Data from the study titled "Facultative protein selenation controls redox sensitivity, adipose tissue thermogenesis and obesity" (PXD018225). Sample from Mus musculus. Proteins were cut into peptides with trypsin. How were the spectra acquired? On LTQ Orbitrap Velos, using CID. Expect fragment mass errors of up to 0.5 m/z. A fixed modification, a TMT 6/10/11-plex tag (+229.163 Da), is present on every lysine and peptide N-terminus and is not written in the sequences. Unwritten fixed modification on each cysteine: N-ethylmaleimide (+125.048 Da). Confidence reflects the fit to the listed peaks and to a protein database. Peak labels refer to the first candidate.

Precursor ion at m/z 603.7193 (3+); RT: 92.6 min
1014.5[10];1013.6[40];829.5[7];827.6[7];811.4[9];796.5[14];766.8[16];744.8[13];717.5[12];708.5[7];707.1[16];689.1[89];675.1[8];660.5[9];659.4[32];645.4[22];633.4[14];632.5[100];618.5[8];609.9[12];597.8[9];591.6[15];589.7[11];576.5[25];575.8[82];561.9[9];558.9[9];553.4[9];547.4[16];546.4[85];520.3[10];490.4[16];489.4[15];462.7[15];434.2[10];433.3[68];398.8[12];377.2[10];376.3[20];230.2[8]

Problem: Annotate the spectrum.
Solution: 376.3 [y1], 433.3 [y2], 546.4 [y3], 659.4 [y4], 796.5 [y5], 398.8 [y5²⁺], 829.5 [b6], 1013.6 [b8], 575.8 [b9²⁺], 632.5 [b10²⁺], 689.1 [b11²⁺], 717.5 [b12²⁺], 811.4 [b6-H2O], 708.5 [b12-H2O²⁺], 597.8 [precursor-H2O³⁺], 547.4 [y3 isotope], 660.5 [y4 isotope], 1014.5 [b8 isotope]

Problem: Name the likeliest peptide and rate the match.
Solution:
1. VVNLSSIAHLIGK - 0.99

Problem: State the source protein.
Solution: Retinol dehydrogenase 12 (Rdh12, Q8BYK4), residues 170 to 182.

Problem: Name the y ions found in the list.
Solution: y1, y2, y3, y4 and y5.